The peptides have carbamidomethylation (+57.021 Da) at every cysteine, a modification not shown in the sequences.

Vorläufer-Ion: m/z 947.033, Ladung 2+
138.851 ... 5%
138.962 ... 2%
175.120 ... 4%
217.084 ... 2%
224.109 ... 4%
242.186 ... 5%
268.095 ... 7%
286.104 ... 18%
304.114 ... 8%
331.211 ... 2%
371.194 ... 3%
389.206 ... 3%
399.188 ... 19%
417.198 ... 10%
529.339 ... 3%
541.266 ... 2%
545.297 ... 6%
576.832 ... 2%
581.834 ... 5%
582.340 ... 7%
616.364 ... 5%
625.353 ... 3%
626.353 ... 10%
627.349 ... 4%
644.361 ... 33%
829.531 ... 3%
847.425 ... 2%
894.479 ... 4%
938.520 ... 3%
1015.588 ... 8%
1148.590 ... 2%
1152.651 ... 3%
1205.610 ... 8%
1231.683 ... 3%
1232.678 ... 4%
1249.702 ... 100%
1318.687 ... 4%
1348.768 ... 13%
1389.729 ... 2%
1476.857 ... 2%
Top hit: DTSLKVPHGETGKVIGVR
Estimated confidence: 99%
Modifications: none | Calculated monoisotopic mass: 1892.0480 Da | Bond coverage: 10 of 17 | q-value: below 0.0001 | Protein's organism: Streptomyces peucetius | Measured neutral mass: 1892.051 Da
What each peak is:
y1: 175.120
y3: 331.211
y8: 829.531
y10: 1015.588
y11: 1152.651
y11++: 576.832
y12: 1249.702
y12++: 625.353
y13: 1348.768
y14: 1476.857
b2: 217.084
b3: 304.114
b4: 417.198
b5: 545.297
b6: 644.361
y12-H2O: 1231.683
y12-NH3: 1232.678
b3-H2O: 286.104
b4-H2O: 399.188
b6-H2O: 626.353
a4: 389.206
a6: 616.364
parent-NH3++: 938.520
LK internal: 242.186
Probably mixed in: TTTTTALGSTLATERQDK (2+), giving y7 847.425, y10 1148.590, y11 1205.610, y13 1389.729

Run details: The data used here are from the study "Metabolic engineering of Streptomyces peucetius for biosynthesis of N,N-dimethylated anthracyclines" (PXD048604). The sample was obtained from Streptomyces peucetius subsp. caesius. Protein cleavage by trypsin. MS2 spectra: HCD, acquired on Q Exactive HF.